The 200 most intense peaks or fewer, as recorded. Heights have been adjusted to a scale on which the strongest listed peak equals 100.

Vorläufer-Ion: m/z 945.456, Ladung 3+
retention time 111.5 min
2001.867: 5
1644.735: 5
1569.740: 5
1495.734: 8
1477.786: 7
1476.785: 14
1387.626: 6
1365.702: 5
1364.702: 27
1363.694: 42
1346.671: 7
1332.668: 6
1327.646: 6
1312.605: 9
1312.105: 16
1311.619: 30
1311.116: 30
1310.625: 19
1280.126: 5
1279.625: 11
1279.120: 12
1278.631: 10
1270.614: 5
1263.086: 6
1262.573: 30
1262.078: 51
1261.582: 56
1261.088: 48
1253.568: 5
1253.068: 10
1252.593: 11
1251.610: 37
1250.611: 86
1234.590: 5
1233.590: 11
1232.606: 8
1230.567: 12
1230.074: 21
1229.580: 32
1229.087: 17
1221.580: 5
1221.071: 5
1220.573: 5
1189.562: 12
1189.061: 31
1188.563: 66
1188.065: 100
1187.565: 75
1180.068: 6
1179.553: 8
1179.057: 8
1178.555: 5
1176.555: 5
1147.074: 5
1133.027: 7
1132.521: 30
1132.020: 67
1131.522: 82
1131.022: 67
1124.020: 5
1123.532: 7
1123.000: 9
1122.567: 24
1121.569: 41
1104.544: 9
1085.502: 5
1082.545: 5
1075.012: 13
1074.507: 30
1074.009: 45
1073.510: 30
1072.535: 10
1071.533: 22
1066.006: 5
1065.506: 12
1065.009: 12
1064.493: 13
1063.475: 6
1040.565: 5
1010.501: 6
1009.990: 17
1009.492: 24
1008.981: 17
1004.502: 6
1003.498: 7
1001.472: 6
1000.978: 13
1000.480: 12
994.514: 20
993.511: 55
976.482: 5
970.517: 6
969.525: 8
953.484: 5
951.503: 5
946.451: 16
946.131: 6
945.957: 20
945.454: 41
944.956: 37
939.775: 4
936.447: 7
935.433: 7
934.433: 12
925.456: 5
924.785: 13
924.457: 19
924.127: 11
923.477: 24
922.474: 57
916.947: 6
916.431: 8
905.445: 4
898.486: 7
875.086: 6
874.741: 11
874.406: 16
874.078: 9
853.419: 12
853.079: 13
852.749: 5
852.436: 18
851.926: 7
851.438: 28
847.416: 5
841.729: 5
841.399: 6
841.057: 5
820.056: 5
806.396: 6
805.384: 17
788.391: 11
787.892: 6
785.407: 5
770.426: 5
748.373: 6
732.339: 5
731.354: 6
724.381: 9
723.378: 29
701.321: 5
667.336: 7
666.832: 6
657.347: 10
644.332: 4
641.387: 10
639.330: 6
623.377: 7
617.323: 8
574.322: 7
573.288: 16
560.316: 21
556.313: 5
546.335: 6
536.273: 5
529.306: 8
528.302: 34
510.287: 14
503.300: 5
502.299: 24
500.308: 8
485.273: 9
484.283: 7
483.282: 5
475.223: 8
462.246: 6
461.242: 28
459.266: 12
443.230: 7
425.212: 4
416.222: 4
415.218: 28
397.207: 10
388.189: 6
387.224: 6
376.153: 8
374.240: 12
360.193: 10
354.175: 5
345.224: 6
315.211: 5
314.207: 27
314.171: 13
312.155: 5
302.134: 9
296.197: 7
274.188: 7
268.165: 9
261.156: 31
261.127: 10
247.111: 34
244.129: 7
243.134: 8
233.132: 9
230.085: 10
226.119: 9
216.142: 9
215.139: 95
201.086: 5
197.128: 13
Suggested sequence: TLVM[+15.9949]LDEQGEQLERIEEGMDQINK
Estimated confidence: firm
Formula: C117H196N32O45S2
Monoisotopic mass: 2833.3474 Da
Share of listed intensity explained: 54%
From protein: Synaptosomal-associated protein 25 (Snap25, P60879)
Position in protein: 46-69
Species: Mus musculus
Observed mass: 2833.346 Da
Explained peaks: 197.13 -> b(2)-H2O; 215.14 -> b(2); 216.14 -> b(2) 13C; 244.13 -> y(2)-NH3; 261.16 -> y(2); 296.20 -> b(3)-H2O; 314.21 -> b(3); 315.21 -> b(3) 13C; 360.19 -> internal LVM[+15.9949]; 374.24 -> y(3); 376.15 -> internal M[+15.9949]LD; 443.23 -> b(4)-H2O; 461.24 -> b(4); 462.25 -> b(4) 13C; 475.22 -> internal VM[+15.9949]LD; 485.27 -> y(4)-NH3; 502.30 -> y(4); 503.30 -> y(4) 13C; 546.34 -> a(5); 556.31 -> b(5)-H2O; 574.32 -> b(5); 617.32 -> y(5); 666.83 -> y(11) 2+; 667.34 -> y(11) 2+ 13C; 731.35 -> y(12) 2+; 748.37 -> y(6); 787.89 -> y(13) 2+; 788.39 -> y(13) 2+ 13C; 805.38 -> y(7); 841.06 -> y(21) 3+; 841.40 -> y(21) 3+ 13C; 841.73 -> y(21) 3+ 13C2; 851.93 -> y(14) 2+; 874.08 -> y(22) 3+; 874.41 -> y(22) 3+ 13C; 874.74 -> y(22) 3+ 13C2; 924.13 -> precursor-CH4SO 3+; 924.46 -> precursor-CH4SO 3+ 13C; 924.79 -> precursor-CH4SO 3+ 13C2; 934.43 -> y(8); 935.43 -> y(8) 13C; 939.78 -> precursor-NH3 3+; 945.45 -> precursor 3+; 1000.48 -> y(17)-NH3 2+; 1000.98 -> y(17)-NH3 2+ 13C; 1001.47 -> y(17)-NH3 2+ 13C2; 1008.98 -> y(17) 2+; 1009.49 -> y(17) 2+ 13C; 1009.99 -> y(17) 2+ 13C2; 1063.48 -> y(9); 1064.49 -> y(18)-H2O 2+; 1073.51 -> y(18) 2+; 1074.01 -> y(18) 2+ 13C; 1074.51 -> y(18) 2+ 13C2; 1075.01 -> y(18) 2+ 13C3; 1131.02 -> y(19) 2+; 1131.52 -> y(19) 2+ 13C; 1132.02 -> y(19) 2+ 13C2; 1132.52 -> y(19) 2+ 13C3; 1176.56 -> y(10); 1178.56 -> y(20)-H2O 2+; 1179.06 -> y(20)-H2O 2+ 13C; 1179.55 -> y(20)-H2O 2+ 13C2; 1187.57 -> y(20) 2+; 1188.07 -> y(20) 2+ 13C; 1188.56 -> y(20) 2+ 13C2; 1189.06 -> y(20) 2+ 13C3; 1229.09 -> y(21)-CH4SO 2+; 1229.58 -> y(21)-CH4SO 2+ 13C; 1230.07 -> y(21)-CH4SO 2+ 13C2; 1230.57 -> y(21)-CH4SO 2+ 13C3; 1261.09 -> y(21) 2+; 1261.58 -> y(21) 2+ 13C; 1262.08 -> y(21) 2+ 13C2; 1262.57 -> y(21) 2+ 13C3; 1310.63 -> y(22) 2+; 1311.12 -> y(22) 2+ 13C; 1311.62 -> y(22) 2+ 13C2; 1332.67 -> y(11)

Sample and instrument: Organism: Mus musculus. Retinal proteomes of inherited retinal degeneration mouse models were compared with age- and sex-matched wild-type mice to find shared disease pathways and possible drug targets in retinitis pigmentosa. This set holds the rd10 cohort reared in darkness to postnatal day 28, then moved to cyclic light and sampled at postnatal day 38, with 6 rd10 and 6 wild-type retinas analysed by data-dependent acquisition. Conditions of this sample: material: retina; genotype: wild type; health: healthy; time: postnatal day 38; setting: dark rearing to postnatal day 28, then cyclic light rearing for 9 days; sex: male. The enzyme used for digestion was trypsin. Note that the data were acquired on Q Exactive with HCD fragmentation.